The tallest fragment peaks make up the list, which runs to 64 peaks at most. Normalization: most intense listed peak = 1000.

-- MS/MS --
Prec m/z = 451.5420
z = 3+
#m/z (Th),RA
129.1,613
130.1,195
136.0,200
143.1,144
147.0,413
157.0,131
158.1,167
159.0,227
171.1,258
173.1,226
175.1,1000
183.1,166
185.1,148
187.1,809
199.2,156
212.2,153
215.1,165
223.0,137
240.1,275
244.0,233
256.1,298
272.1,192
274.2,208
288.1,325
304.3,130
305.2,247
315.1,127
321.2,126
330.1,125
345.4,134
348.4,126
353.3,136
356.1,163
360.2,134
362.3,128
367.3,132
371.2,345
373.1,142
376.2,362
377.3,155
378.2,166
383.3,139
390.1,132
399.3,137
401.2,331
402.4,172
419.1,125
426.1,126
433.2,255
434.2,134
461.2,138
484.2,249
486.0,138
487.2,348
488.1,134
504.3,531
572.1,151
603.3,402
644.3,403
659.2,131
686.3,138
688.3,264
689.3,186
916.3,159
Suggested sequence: SSVVDDM[Oxidation]VQSNR
Match probability: 99%
Close rivals: none in contention
Mods: oxidation on M7
Elemental formula: C52H89N17O23S
Theoretical neutral mass: 1351.6038 Da
Error: +0.3 ppm
From protein: Inositol-3-phosphate synthase 1 (Isyna1, Q6AYK3)
Position in protein: 357-368
Taxon: Rattus norvegicus
Fragment matches: y1 or b2 at 175.1, b4++ at 187.1, y4 at 504.3, a2 at 147.0, b6 or y5 at 603.3, y3 at 376.2, b3-H2O at 256.1, y7++ at 433.2, b3 at 274.2, y2-NH3 at 272.1, y1-NH3 or b2-NH3 at 158.1, b4 at 373.1, b2-H2O or y1-H2O at 157.0

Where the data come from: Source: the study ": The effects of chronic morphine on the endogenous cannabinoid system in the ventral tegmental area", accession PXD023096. Species sampled: Rattus norvegicus. Conditions of this sample: strain: Sprague Dawley; material: ventral tegmental area tissue; extract: RIPA lysate, SDS-PAGE in-gel trypsin digest. Data were collected on Orbitrap Fusion Lumos. Low-resolution MS/MS; allow 0.5 m/z on fragment masses.